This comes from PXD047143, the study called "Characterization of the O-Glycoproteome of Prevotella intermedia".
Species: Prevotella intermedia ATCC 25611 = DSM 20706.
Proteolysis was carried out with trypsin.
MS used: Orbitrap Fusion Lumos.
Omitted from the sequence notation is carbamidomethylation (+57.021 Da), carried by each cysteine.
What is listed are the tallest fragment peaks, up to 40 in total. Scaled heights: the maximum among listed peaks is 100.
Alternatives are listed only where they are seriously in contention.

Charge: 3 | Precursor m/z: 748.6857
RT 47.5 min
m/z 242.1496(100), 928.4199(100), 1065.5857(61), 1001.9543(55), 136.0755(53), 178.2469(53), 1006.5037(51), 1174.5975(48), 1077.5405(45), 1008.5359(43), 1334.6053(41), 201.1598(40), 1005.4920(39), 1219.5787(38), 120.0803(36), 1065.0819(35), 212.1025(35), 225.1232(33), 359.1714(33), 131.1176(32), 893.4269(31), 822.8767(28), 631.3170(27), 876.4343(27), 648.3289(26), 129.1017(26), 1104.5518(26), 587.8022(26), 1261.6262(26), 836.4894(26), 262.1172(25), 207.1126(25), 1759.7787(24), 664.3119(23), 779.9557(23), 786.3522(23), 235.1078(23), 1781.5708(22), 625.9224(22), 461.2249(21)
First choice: IQFPNFYDDVEEVSKEER
Probability: 0.99
Modifications: none
Chemical formula: C100H146N24O35
Monoisotopic mass: 2243.0382 Da
Mass error: -1.3 ppm
Explained intensity: 47%
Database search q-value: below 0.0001
Measured neutral mass: 2243.035 Da
Residues the ladder does not order: I1-Q2, P4-N5, F6-Y7, E12-V13, S14-R18
Annotation: 120.08 F immonium; 136.08 Y immonium; 212.10 PN internal; 225.12 b2-NH3; 242.15 b2; 262.12 NF internal; 359.17 FPN internal; 648.33 y5; 822.88 y13++; 876.43 y7; 928.42 y15++; 1001.95 y16++; 1005.49 y8; 1104.55 y9; 1219.58 y10; 1334.61 y11